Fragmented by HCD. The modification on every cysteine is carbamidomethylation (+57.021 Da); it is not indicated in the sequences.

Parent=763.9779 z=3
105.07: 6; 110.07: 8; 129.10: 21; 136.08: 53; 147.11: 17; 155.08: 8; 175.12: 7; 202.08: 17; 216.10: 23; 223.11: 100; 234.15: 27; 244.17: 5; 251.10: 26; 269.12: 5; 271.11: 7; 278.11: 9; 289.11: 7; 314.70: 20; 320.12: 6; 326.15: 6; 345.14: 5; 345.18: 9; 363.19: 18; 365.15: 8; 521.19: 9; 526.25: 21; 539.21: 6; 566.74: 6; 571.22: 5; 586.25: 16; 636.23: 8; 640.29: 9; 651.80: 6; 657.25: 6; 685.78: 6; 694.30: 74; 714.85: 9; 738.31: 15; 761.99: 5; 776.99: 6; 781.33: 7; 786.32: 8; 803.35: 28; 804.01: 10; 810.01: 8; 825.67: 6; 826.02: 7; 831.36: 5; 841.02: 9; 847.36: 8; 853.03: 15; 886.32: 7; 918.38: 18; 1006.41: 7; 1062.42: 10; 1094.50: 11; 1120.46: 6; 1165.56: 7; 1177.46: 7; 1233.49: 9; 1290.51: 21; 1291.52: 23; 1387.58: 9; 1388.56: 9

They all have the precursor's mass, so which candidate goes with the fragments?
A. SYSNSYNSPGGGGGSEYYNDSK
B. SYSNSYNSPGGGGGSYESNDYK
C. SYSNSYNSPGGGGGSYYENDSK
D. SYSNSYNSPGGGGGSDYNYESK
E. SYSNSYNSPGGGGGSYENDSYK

Pick D, SYSNSYNSPGGGGGSDYNYESK.

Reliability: 0.99
Peaks accounted for: y(1)-H2O (129.10), Y immonium (136.08), y(1) (147.11), int. PG (155.08), int. SN (202.08), a(2) (223.11), y(2) (234.15), b(2) (251.10), int. PGGG (269.12), int. YN (278.11), int. SNS (289.11), b(3)-H2O (320.12), int. PGGGG (326.15), y(3)-H2O (345.18), y(3) (363.19), int. YSN (365.15), b(5)-H2O (521.19), y(4) (526.25), b(5) (539.21), y(5) (640.29), y(14)-NH3^2 (685.78), y(14)^2 (694.30), y(6)-NH3 (786.32), y(6) (803.35), b(8)-NH3 (886.32), y(7) (918.38), y(9) (1062.42), y(12) (1233.49), y(13) (1290.51), y(13)+i (1291.52), y(14) (1387.58)